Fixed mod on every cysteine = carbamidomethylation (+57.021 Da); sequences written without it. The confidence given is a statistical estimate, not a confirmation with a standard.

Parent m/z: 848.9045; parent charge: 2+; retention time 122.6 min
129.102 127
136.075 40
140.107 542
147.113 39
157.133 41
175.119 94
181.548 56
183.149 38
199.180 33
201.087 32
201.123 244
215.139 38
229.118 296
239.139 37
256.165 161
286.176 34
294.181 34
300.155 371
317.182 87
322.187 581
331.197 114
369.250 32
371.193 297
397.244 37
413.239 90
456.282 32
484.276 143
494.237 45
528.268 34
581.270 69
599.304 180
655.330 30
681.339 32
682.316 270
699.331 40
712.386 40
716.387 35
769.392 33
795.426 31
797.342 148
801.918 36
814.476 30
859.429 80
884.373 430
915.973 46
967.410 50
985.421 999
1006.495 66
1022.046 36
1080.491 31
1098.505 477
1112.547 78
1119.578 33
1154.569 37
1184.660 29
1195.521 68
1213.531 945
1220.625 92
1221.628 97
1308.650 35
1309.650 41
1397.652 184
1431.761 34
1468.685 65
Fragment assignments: y1 (175.119) | a2 (201.123) | internal IT (215.139) | b2 (229.118) | internal AK[+56.0262] (256.165) | b3 (300.155) | y2 (322.187) | internal LAK[+56.0262] (369.250) | internal AK[+56.0262]D (371.193) | internal K[+56.0262]DI (413.239) | a4 (456.282) | b4 (484.276) | y4 (494.237) | y5 (581.270) | b5 (599.304) | y6 (682.316) | y12++ (699.331) | b6 (712.386) | b7-H2O (795.426) | y7 (797.342) | y8 (884.373) | y9-H2O (967.410) | y9 (985.421) | y10-H2O (1080.491) | y10 (1098.505) | y11-H2O (1195.521) | y11 (1213.531) | y12 (1397.652) | y13 (1468.685)
Putative peptide: DLAK[+56.0262]DITSDTSGDFR
Probability correct: 0.90
Modifications: propionylation on K4; Calculated monoisotopic mass: 1695.7952 Da; Mass error: -0.4 ppm; Share of listed intensity explained: 74%; Bond coverage: 12 of 14; From protein: Annexin A1 (ANXA1, P04083); Taxon: Homo sapiens; Neutral mass: 1695.794 Da; Order not fixed by the main ion series: D1-L2, G12-D13

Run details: The study's record names Escherichia coli and Homo sapiens. The protease used was trypsin. Instrument: Orbitrap Eclipse, HCD.